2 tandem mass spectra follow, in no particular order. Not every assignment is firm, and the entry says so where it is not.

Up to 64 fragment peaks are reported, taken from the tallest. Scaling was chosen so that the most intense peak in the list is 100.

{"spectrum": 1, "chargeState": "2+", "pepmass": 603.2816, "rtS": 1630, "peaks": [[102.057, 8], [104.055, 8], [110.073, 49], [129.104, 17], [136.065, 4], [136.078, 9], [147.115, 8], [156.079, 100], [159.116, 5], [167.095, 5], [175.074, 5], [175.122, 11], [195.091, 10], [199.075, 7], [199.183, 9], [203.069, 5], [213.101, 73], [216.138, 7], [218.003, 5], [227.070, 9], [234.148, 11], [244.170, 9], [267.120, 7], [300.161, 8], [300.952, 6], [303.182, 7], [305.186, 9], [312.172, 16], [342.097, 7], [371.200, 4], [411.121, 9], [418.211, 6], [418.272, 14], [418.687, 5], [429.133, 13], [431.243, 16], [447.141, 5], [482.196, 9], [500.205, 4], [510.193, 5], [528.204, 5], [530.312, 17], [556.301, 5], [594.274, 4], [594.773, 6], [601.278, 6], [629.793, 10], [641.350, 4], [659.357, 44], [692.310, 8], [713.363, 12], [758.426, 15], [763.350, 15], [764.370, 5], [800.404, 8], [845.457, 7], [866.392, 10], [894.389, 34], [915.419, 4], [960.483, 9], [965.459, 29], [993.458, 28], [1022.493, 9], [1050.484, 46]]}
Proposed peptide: RYENEAMVGH
Confidence: 0.90
Stretches of unproven order: R1-E5
Fragment annotation: 156.079 y1, 213.101 y2, 312.172 y3, 692.310 b5, 763.350 b6, 894.389 b7, 993.458 b8, 1050.484 b9, 195.091 y2-H2O, 866.392 a7, 965.459 a8, 1022.493 a9, 594.274 p-H2O^2, 594.773 p-NH3^2, 102.057 immonium E, 104.055 immonium M, 110.073 immonium H, 136.078 immonium Y
Probable co-eluting peptide: EDDSVEVQQR (2+, m/z 602.78): 175.122 y1, 303.182 y2, 431.243 y3, 447.141 b4, 530.312 y4, 659.357 y5, 758.426 y6, 845.457 y7, 960.483 y8

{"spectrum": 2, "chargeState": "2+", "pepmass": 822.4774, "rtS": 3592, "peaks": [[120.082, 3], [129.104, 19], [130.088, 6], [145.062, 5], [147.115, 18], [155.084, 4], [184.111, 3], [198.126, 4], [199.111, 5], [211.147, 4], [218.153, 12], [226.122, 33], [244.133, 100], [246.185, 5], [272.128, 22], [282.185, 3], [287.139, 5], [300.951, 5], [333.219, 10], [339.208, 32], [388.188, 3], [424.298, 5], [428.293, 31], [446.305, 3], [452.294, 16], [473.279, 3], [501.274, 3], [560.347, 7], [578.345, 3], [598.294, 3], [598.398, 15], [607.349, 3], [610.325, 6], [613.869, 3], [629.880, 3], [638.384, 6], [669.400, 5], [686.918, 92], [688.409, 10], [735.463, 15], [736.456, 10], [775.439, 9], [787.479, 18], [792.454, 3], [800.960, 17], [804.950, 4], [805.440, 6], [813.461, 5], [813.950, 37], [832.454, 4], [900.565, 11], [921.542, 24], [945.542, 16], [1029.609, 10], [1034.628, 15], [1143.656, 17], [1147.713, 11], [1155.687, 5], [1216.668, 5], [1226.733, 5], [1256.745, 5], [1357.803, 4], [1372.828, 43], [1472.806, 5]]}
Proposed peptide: (cam)-DVPQLIWHGLPLAK
Confidence: 0.80
Other candidates: D(cam)VPQLIWHGLPLAK (confidence 0.10)
Same sequence; the site is what is uncertain.
Fragment annotation (top candidate): 147.115 y1, 218.153 y2, 428.293 y4, 598.398 y6, 735.463 y7, 921.542 y8, 1034.628 y9, 1147.713 y10, 1372.828 y12, 686.918 y12^2, 736.456 y13^2, 272.128 b2, 610.325 b5, 1216.668 b10, 129.104 y1-H2O, 130.088 y1-NH3, 629.880 y11-NH3^2, 145.062 a1, 244.133 a2, 198.126 internal-PQ-CO, 211.147 internal-LP, 226.122 internal-PQ, 282.185 internal-PLA, 339.208 internal-PQL, 452.294 internal-PQLI, 775.439 internal-PQLIWH

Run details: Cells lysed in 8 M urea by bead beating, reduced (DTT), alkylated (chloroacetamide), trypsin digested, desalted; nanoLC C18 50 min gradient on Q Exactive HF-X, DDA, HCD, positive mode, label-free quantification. Recorded for this sample: material: bacterial cells; medium: meat simulation medium; time: exponential growth phase. Protease: trypsin. Note that the data were acquired on Q Exactive HF-X with HCD fragmentation.